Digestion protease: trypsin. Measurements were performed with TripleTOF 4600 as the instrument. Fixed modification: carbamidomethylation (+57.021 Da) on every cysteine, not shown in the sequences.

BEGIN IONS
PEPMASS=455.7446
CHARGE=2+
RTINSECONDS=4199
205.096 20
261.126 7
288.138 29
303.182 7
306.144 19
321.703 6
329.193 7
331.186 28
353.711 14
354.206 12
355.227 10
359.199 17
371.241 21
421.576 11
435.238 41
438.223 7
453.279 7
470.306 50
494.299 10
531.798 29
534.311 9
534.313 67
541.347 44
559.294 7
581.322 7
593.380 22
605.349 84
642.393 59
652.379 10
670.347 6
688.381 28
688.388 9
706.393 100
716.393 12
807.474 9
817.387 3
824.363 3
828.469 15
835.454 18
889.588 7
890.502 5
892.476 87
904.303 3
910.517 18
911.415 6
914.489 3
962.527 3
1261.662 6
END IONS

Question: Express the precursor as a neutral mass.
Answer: First m/z − 1.00728, then × 2: 909.475 Da.

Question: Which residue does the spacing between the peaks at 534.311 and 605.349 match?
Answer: With a residue mass of 71.037, alanine (A) matches the gap of 71.038.

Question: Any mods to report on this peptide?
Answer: Yes: oxidation on M6.

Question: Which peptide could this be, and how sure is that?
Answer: GFTAVM[Oxidation]LR, confident

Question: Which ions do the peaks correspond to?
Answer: y3 +M[Oxidation]LR = 435.24; y4 +V = 534.31; y5 +A = 605.35; y6 +T = 706.39; b2 +GF = 205.10; b3 +T = 306.14; y3-CH4SO = 371.24; y4-CH4SO = 470.31; y5-CH4SO = 541.35; y6-CH4SO = 642.39; y6-H2O = 688.38; y7-H2O = 835.45; b3-H2O = 288.14